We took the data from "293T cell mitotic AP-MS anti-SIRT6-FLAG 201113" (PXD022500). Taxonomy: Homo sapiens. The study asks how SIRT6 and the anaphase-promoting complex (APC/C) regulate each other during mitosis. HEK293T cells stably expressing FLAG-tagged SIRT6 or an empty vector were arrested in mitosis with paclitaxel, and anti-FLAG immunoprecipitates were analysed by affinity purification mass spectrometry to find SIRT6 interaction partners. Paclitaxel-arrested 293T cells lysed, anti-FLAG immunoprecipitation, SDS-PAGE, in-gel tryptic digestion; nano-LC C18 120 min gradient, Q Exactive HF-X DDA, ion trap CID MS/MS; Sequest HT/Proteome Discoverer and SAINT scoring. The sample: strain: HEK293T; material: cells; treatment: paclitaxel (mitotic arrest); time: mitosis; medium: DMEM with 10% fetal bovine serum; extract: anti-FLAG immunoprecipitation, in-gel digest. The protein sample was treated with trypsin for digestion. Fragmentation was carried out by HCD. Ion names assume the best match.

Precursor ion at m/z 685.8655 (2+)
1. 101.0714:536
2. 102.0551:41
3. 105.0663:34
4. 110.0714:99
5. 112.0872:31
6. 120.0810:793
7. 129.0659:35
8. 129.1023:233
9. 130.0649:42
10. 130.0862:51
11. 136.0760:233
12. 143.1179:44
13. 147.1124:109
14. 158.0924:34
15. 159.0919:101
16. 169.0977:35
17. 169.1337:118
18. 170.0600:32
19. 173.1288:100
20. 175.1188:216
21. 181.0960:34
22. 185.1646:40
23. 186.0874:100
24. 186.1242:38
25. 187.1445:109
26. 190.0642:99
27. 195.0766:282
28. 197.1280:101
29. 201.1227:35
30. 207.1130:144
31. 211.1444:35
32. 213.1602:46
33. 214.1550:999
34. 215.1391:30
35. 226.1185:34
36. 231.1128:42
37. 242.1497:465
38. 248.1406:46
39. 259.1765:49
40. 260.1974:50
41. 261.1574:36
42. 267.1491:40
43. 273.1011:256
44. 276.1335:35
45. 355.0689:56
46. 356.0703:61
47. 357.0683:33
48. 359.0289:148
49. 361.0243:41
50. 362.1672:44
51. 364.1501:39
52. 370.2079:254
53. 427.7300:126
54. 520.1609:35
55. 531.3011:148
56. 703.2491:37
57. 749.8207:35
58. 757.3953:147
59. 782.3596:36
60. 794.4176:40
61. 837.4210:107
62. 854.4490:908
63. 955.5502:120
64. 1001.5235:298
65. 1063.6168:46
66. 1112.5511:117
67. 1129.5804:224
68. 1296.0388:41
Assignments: 175.1188 is y1 | 531.3011 is y4 | 757.3953 is y6 | 854.4490 is y7 | 427.7300 is y7^2+ | 1001.5235 is y8 | 1129.5804 is y9 | 129.0659 is b1 | 242.1497 is b2 | 370.2079 is b3 | 158.0924 is y1-NH3 | 837.4210 is y7-NH3 | 1112.5511 is y9-NH3 | 101.0714 is a1 | 214.1550 is a2 | 248.1406 is internal QF-CO | 276.1335 is internal QF | 102.0551 is imm E | 112.0872 is imm R-NH3 | 120.0810 is imm F | 159.0919 is imm W
Best match: [Carbamidomethyl]-ALQFPPEGWLR [likely]